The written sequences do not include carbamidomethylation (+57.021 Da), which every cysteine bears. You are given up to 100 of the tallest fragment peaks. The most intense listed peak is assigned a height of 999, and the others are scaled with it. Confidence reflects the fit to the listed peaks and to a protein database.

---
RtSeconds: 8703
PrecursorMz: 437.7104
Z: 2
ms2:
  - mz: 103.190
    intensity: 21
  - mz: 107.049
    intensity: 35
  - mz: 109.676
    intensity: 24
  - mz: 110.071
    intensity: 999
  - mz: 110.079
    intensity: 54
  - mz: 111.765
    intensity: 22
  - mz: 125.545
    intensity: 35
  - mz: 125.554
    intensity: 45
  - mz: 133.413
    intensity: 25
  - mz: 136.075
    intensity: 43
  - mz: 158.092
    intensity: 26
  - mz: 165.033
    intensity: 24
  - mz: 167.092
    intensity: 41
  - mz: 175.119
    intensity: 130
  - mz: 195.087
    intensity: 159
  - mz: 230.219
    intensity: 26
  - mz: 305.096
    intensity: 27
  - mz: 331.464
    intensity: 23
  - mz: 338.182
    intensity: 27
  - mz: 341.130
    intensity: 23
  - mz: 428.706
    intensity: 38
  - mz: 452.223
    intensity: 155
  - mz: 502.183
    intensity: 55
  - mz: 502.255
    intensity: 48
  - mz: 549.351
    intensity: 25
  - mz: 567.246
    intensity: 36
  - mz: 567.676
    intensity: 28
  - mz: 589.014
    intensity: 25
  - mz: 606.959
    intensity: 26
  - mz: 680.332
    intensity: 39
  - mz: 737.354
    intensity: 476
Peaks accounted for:
m/z 175.119: y1 +R
m/z 338.182: y2 +Y
m/z 452.223: y3 +N
m/z 567.246: y4 +D
m/z 680.332: y5 +L
m/z 737.354: y6 +G
m/z 195.087: b2 +HG
m/z 158.092: y1-NH3
m/z 167.092: a2
m/z 428.706: precursor-H2O^2
m/z 110.071: imm. H
m/z 136.075: imm. Y
Candidate peptides:
1) HGLDNYR | high, 99%
PTMs: none; Intensity explained: 79%; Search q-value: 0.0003; Neutral mass: 873.406 Da; Residues the ladder does not order: none

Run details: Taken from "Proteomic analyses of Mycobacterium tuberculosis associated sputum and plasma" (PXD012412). The study's record names Mycobacterium tuberculosis and Homo sapiens. The sample: material: blood plasma; extract: FASP tryptic digest. For digestion, trypsin was used. These are HCD spectra acquired on Q Exactive.